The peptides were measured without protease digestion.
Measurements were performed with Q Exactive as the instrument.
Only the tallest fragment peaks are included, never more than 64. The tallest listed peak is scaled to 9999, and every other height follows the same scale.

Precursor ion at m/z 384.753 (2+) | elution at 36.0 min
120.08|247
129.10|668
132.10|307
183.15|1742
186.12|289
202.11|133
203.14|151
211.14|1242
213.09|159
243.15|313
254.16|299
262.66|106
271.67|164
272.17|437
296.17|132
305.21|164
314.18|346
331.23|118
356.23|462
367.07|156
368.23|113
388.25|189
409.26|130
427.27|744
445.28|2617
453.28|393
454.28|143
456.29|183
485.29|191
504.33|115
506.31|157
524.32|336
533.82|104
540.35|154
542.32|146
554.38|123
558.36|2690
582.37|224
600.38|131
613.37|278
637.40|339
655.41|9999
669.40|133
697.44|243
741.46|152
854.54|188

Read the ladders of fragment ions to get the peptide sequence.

Since the precursor at m/z 384.753 has charge 2+, its neutral mass is 767.491 Da.

y series from the C-terminal end, starting value H2O + H+ (19.018):
y1 132.10: +113.08 = L/I
y2 203.14: +71.04 = A
y3 331.23: +128.09 = K
y4 388.25: +57.02 = G
y5 445.28: +57.03 = G
y6 558.36: +113.08 = L/I
y7 655.41: +97.05 = P
From: last y ion; to: whole peptide (MH+); difference: 113.09 = L/I

The b series goes from the N-terminus, and its starting value is a proton (1.007):
b2 211.14: +210.13 = possibly L/I + P (order not shown)
b? 637.40: +426.26 = an unread stretch
Spacing between the final b ion and MH+ minus water: 113.09 = L/I

The match is the peptide LPLGGKAL. Its calculated mass is 767.491 Da. The masses do not tell L from I, so that choice is not read from the ladders.

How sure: 0.99
Annotation:
132.10,y1+
203.14,y2+
331.23,y3+
388.25,y4+
445.28,y5+
558.36,y6+
655.41,y7+
211.14,b2+
637.40,b7+
183.15,a2+
186.12,internal-GK
243.15,internal-GGK
314.18,internal-GGKA
356.23,internal-LGGK
453.28,internal-PLGGK
524.32,internal-PLGGKA